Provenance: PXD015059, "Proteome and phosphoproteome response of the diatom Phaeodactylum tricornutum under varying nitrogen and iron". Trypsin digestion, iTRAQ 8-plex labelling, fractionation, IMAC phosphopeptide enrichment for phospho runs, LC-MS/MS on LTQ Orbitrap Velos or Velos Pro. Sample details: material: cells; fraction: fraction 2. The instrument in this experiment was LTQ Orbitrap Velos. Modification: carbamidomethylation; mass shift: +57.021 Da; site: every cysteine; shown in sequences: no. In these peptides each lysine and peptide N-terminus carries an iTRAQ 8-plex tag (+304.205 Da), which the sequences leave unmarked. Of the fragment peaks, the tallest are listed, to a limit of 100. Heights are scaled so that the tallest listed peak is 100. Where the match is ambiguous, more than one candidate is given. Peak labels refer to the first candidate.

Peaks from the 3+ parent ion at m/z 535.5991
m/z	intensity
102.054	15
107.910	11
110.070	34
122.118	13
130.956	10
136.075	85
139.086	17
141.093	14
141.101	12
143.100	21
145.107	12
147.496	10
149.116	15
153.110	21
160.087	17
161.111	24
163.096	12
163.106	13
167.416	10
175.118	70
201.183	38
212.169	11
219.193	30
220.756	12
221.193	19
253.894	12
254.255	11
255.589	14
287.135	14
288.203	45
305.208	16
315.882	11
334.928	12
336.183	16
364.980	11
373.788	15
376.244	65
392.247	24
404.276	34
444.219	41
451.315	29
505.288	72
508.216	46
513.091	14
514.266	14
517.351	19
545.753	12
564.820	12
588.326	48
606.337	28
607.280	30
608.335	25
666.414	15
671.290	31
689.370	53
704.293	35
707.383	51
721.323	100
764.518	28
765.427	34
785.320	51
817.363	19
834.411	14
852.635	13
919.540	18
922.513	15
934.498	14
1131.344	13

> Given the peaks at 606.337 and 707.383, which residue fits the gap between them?
For a gap of 101.046, the match is threonine (T), with residue mass 101.048.

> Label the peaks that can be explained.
{"y1 +R": 175.118, "y4 +GM(ox)E": 508.216, "y5 +Y": 671.290, "y6 +N": 785.320, "b1 +A": 376.244, "b2 +E": 505.288, "b3 +T": 606.337, "b4 +T": 707.383, "b6 +LN": 934.498, "y2-NH3": 287.135, "y4-CH4SO": 444.219, "y5-CH4SO": 607.280, "y6-CH4SO": 721.323, "y7-CH4SO": 834.411, "b3-H2O": 588.326, "b4-H2O": 689.370, "precursor-CH4SO+++": 514.266, "immonium E": 102.054, "immonium Y": 136.075, "intact tag": 305.208}

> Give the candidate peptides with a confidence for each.
* AETTLNYGM(ox)ER (prob. 99%)

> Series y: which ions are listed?
y1, y4, y5 and y6.

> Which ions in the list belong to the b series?
b1, b2, b3, b4 and b6.